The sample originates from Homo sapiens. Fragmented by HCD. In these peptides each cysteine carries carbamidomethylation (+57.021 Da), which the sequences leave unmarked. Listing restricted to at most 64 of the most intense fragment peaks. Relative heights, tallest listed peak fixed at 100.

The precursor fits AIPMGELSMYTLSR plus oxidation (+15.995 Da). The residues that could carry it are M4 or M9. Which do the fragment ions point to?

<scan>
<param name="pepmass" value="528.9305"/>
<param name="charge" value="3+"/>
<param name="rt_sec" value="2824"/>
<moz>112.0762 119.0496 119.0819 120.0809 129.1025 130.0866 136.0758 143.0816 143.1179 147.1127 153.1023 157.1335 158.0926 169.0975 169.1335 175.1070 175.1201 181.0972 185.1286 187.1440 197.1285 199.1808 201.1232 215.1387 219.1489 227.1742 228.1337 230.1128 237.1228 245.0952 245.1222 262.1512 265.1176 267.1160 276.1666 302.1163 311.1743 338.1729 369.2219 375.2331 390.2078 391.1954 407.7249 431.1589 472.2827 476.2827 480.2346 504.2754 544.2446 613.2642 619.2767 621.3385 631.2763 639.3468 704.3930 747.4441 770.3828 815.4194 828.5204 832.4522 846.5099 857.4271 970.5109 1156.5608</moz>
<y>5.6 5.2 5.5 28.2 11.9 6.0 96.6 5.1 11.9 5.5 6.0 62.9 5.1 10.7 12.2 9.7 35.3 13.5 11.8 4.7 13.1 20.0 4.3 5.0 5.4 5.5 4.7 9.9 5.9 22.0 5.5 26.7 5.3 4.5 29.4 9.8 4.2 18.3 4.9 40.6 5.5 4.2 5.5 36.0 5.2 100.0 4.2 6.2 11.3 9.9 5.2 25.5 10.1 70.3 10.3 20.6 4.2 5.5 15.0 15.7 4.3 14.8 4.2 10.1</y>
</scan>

Looking at y(6) at 770.3828, y(7) at 857.4271 and y(10) at 1156.5608, the match is with M4, not with M9. The modification is placed on M4, which gives AIPM[Oxidation]GELSMYTLSR.

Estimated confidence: 0.99
Assignments: 476.28: y(4) | 136.08: immonium Y | 639.35: y(5) | 157.13: a(2) | 375.23: y(3) | 431.16: internal PM[Oxidation]GE | 175.12: y(1) | 262.15: y(2) | 621.34: y(5)-H2O | 245.10: internal PM[Oxidation] | 857.43: y(7) | 197.13: internal TL-H2O | 185.13: b(2) | 544.24: internal PM[Oxidation]GEL | 631.28: internal PM[Oxidation]GELS | 1156.56: y(10) | 302.12: internal PM[Oxidation]G | 237.12: internal YT-CO | 245.12: y(2)-NH3 | 265.12: internal YT | 158.09: y(1)-NH3 | 215.14: internal TL | 187.14: internal TL-CO | 201.12: internal LS | 770.38: y(6) | 970.51: y(8) | 311.17: y(5)-H2O^2